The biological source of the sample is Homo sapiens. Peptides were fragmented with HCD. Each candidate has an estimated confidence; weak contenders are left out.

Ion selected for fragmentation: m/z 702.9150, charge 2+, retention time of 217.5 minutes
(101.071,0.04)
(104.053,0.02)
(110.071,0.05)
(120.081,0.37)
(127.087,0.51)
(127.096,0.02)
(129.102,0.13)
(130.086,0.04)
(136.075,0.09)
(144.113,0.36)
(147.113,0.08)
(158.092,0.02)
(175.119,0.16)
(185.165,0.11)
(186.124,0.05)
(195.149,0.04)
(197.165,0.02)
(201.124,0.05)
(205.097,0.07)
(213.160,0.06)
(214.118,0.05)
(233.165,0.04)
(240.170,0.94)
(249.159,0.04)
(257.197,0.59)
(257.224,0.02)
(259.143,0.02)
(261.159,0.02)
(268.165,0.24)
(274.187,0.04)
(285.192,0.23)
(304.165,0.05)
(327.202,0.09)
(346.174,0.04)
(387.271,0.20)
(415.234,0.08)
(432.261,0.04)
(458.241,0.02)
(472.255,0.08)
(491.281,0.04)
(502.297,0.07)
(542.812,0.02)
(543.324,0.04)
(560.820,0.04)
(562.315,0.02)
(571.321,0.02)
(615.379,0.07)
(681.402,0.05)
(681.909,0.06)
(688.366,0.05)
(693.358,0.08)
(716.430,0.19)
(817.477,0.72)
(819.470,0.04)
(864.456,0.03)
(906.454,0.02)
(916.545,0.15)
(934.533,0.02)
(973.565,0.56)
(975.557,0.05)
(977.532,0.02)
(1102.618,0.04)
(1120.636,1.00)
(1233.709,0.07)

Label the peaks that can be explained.
y1 at 175.119 | y2 at 274.187 | y3 at 387.271 | y4 at 502.297 | y5 at 615.379 | y6 at 716.430 | y7 at 817.477 | y8 at 916.545 | y9 at 973.565 | y10 at 1120.636 | y10++ at 560.820 | y11 at 1233.709 | b2 at 285.192 | b3 at 432.261 | y1-NH3 at 158.092 | y10-H2O at 1102.618 | b2-NH3 at 268.165 | b3-NH3 at 415.234 | b4-NH3 at 472.255 | b5-NH3 at 571.321 | a1 at 144.113 | a2 at 257.197 | int. IV-CO at 185.165 | int. VT at 201.124 | int. FG at 205.097 | int. IV at 213.160 | int. IF-CO at 233.165 | int. IF at 261.159 | int. FGV at 304.165 | imm F at 120.081

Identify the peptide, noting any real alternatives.
(carb)-KIFGVTTLDIVR, almost certain